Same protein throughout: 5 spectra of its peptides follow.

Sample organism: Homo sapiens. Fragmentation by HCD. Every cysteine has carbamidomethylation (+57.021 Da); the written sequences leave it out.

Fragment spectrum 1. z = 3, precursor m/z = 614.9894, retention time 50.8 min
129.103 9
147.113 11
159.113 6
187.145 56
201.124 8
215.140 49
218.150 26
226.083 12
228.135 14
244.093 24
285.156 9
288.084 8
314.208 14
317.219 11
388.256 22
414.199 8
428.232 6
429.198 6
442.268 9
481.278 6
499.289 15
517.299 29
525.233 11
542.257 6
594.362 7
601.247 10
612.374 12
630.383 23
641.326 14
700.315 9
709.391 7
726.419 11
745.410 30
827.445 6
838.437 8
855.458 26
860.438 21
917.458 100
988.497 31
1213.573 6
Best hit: TLVQGLNEAGDDLEAVAK (prob. 99%)
Peak identities:
147.113	y1+
218.150	y2+
317.219	y3+
159.113	y3++
388.256	y4+
517.299	y5+
630.383	y6+
745.410	y7+
860.438	y8+
917.458	y9+
988.497	y10+
215.140	b2+
314.208	b3+
442.268	b4+
499.289	b5+
612.374	b6+
726.419	b7+
855.458	b8+
1213.573	b12+
129.103	y1-H2O+
201.124	y2-NH3+
481.278	b5-H2O+
594.362	b6-H2O+
709.391	b7-NH3+
838.437	b8-NH3+
187.145	a2+
226.083	internal NE-H2O
228.135	internal VQ
244.093	internal NE
285.156	internal VQG
288.084	internal GDD
414.199	internal GLNE
429.198	internal DLEA

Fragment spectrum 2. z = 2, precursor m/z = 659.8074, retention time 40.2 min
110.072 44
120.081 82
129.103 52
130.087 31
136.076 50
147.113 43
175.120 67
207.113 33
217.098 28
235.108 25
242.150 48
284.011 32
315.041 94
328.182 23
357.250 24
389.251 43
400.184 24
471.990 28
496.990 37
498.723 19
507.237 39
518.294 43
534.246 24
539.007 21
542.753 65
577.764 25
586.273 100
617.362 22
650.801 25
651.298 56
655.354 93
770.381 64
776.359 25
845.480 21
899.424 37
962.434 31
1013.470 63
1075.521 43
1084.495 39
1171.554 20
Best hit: FSANEDHETIR (prob. 99%)
Peak identities:
175.120	y1+
389.251	y3+
518.294	y4+
655.354	y5+
328.182	y5++
770.381	y6+
899.424	y7+
1013.470	y8+
507.237	y8++
1084.495	y9+
542.753	y9++
586.273	y10++
235.108	b2+
498.723	y8-NH3++
534.246	y9-NH3++
577.764	y10-NH3++
217.098	b2-H2O+
207.113	a2+
650.801	prec-H2O++
651.298	prec-NH3++
110.072	imm. H
120.081	imm. F

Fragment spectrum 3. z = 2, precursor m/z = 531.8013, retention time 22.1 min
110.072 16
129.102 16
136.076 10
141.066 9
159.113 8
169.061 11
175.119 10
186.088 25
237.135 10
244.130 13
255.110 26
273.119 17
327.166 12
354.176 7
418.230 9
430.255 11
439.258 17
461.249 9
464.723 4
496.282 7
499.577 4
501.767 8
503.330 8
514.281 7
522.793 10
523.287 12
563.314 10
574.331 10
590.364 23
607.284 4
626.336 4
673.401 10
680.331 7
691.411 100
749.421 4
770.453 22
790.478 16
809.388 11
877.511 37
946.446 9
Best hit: ANSVTSSLRK (prob. 99%)
Peak identities:
503.330	y4+
590.364	y5+
691.411	y6+
790.478	y7+
877.511	y8+
439.258	y8++
496.282	y9++
186.088	b2+
273.119	b3+
129.102	y1-H2O+
673.401	y6-H2O+
430.255	y8-H2O++
169.061	b2-NH3+
255.110	b3-H2O+
354.176	b4-H2O+
522.793	prec-H2O++
523.287	prec-NH3++

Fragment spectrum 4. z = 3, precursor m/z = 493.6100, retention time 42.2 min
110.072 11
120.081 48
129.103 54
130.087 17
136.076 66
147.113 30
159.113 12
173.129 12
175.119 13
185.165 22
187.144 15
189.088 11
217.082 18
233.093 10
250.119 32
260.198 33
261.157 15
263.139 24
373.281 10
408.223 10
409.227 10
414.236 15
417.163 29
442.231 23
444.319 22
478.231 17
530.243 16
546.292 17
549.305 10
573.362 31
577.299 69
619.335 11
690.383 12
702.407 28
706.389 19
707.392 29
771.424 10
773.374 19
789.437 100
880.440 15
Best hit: YKADVLSEEAILK (prob. 99%)
Peak identities:
147.113	y1+
260.198	y2+
373.281	y3+
187.144	y3++
444.319	y4+
573.362	y5+
702.407	y6+
789.437	y7+
478.231	b4+
577.299	b5+
690.383	b6+
129.103	y1-H2O+
130.087	y1-NH3+
771.424	y7-H2O+
549.305	a5+
189.088	internal SE-CO
217.082	internal SE
414.236	internal KADV
417.163	internal SEEA
136.076	imm. Y

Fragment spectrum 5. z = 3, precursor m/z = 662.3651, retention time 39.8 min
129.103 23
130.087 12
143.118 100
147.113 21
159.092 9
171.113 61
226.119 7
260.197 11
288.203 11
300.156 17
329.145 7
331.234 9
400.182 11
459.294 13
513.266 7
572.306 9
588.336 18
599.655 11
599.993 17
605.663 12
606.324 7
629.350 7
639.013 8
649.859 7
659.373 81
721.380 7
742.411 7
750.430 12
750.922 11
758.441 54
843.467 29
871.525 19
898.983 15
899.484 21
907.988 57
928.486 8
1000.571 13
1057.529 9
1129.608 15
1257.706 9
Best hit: AVEWNKKEELVAEQALK (prob. 99%)
Peak identities:
147.113	y1+
260.197	y2+
331.234	y3+
459.294	y4+
588.336	y5+
659.373	y6+
758.441	y7+
871.525	y8+
1000.571	y9+
1129.608	y10+
1257.706	y11+
750.430	y13++
843.467	y14++
907.988	y15++
605.663	y15+++
171.113	b2+
300.156	b3+
129.103	y1-H2O+
130.087	y1-NH3+
898.983	y15-H2O++
143.118	a2+
329.145	internal AEQ
400.182	internal AEQA
159.092	imm. W
899.484	y15-H2O++ M+1

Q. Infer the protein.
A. eIF5-mimic protein 1 (BZW2, Q9Y6E2).

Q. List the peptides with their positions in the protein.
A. TLVQGLNEAGDDLEAVAK (33-50), FSANEDHETIR (99-109), ANSVTSSLRK (200-209), AVEWNKKEELVAEQALK (304-320), YKADVLSEEAILK (368-380).

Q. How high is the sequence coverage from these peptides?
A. 69 out of 419 residues (16%).